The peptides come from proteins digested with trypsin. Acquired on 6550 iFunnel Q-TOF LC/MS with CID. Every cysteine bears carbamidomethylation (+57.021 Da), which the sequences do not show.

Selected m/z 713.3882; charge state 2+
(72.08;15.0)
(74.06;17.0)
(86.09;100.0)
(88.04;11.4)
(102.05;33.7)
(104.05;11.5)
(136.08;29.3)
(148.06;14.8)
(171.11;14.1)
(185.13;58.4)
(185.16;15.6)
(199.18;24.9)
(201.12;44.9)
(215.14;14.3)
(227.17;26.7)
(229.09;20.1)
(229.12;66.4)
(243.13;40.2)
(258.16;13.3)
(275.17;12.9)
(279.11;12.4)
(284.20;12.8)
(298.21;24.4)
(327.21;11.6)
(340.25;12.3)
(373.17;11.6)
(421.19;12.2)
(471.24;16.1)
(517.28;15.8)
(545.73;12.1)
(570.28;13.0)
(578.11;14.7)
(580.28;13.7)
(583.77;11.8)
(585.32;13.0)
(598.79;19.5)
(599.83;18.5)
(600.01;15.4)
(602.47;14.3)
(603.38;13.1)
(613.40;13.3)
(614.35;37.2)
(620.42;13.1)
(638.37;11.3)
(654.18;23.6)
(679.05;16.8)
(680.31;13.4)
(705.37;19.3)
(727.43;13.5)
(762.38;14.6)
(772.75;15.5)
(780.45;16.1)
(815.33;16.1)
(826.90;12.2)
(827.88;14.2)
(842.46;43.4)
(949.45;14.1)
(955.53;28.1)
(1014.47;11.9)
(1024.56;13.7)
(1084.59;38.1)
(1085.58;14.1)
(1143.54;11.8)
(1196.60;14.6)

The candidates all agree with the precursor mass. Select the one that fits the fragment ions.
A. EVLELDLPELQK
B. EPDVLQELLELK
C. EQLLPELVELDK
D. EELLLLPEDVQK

EVLELDLPELQK, option A.

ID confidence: probable
Peak assignments: 72.08 imm. V; 86.09 imm. L/I; 102.05 a1; 201.12 a2; 229.12 b2; 275.17 y2; 471.24 b4; 614.35 y5; 727.43 y6; 842.46 y7; 955.53 y8; 1084.59 y9